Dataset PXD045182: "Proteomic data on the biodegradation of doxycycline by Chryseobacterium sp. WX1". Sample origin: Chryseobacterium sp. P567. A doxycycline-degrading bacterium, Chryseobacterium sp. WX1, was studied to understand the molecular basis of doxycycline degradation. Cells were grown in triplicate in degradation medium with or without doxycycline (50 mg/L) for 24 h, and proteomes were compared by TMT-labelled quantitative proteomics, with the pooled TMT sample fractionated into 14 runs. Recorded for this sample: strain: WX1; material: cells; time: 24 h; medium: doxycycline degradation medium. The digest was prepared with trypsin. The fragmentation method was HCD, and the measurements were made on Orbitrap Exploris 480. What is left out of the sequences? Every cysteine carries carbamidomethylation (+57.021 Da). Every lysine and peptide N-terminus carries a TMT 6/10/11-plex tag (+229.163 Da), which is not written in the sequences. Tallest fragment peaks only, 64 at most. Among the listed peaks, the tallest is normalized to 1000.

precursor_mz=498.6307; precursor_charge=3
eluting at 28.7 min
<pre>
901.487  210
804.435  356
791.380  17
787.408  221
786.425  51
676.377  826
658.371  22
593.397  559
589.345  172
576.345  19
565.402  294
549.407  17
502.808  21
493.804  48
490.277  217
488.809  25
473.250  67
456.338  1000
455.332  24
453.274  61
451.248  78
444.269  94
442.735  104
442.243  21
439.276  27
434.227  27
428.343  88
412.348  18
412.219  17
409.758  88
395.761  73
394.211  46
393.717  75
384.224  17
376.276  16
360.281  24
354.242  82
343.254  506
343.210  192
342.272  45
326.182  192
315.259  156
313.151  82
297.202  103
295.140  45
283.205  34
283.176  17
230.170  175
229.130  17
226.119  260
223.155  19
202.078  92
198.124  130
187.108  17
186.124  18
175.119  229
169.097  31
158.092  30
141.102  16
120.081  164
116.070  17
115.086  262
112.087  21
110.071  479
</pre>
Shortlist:
* ILHPQSVFPAR, 99%
Mods: only the fixed ones
Elemental formula: C67[13C]4H113N18[15N]O16
Calculated monoisotopic mass: 1492.8717 Da
Mass error: -1.0 ppm
Explained intensity: 90%
Bond coverage: 9 of 10
Observed mass: 1492.870 Da
Order taken from the database: P9-A10
Fragment assignments:
110.071	imm(H)
112.087	imm(R-NH3)
120.081	imm(F)
141.102	int(PA-CO)
158.092	y(1)-NH3
169.097	int(PA)
175.119	y(1)
187.108	int(SV)
198.124	int(PQ-CO)
226.119	int(PQ)
229.130	y(2)-NH3
230.170	tag ion
295.140	int(PQS-H2O)
297.202	b(3)++
313.151	int(PQS)
315.259	a(1)
326.182	y(3)-NH3
343.210	y(3)
343.254	b(1)
393.717	y(7)-H2O++
394.211	y(7)-NH3++
409.758	b(5)++
412.219	int(PQSV)
428.343	a(2)
442.243	y(8)-H2O++
442.735	y(8)-NH3++
444.269	b(6)-H2O++
451.248	y(8)++
453.274	b(6)++
456.338	b(2)
473.250	y(4)-NH3
490.277	y(4)
493.804	b(7)-H2O++
502.808	b(7)++
565.402	a(3)
576.345	b(8)++
589.345	y(5)
593.397	b(3)
658.371	y(6)-H2O
676.377	y(6)
786.425	y(7)-H2O
787.408	y(7)-NH3
804.435	y(7)
901.487	y(8)